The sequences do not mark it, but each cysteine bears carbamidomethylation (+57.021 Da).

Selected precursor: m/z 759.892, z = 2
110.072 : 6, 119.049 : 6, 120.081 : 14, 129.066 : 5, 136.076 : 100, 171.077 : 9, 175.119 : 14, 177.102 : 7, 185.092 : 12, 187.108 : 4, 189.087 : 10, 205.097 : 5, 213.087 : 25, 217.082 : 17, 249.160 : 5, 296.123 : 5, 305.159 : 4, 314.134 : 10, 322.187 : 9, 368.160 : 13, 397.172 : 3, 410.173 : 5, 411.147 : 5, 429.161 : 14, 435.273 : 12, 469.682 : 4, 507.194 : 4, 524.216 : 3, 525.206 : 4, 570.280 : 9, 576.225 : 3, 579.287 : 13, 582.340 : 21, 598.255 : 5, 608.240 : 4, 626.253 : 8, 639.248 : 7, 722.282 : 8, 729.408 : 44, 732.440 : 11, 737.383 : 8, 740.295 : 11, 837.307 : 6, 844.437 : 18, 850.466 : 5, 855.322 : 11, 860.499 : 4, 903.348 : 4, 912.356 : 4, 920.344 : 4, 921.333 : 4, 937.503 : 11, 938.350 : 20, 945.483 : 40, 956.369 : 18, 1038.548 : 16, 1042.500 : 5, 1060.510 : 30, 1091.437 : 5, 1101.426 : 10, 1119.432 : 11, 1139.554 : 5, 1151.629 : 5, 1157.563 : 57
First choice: GFYLTSLYEQAVK - very high
Mods: none
Molecular formula: C72H107N15O21
Explained intensity: 24%
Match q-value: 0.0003
From protein: Uncharacterized protein (PBR_0689, D8DYE9)
Neutral mass: 1517.769 Da
Residues the ladder does not order: G1-F2, Y8-K13
Identified fragments: 136.076 imm Y, 1038.548 y9, 120.081 imm F, 368.160 b3, 937.503 y8, 737.383 y6, 177.102 a2, 1151.629 y10, 205.097 b2, 850.466 y7
Further peaks fit a co-eluting peptide: TDGSAGHNDTYPDTDFFLFR, 3+, precursor 759.33. Ions: 175.119 y1, 217.082 b2, 322.187 y2, 435.273 y3, 582.340 y4, 626.253 b7, 729.408 y5, 740.295 b8, 844.437 y6, 855.322 b9, 945.483 y7, 956.369 b10, 1060.510 y8, 1119.432 b11, 1157.563 y9

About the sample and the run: This sample is of Segatella baroniae B14 origin. The sample: strain: B14; material: cells; medium: M2-B. The digest was prepared with trypsin. Recorded with HCD fragmentation (instrument: Q Exactive HF).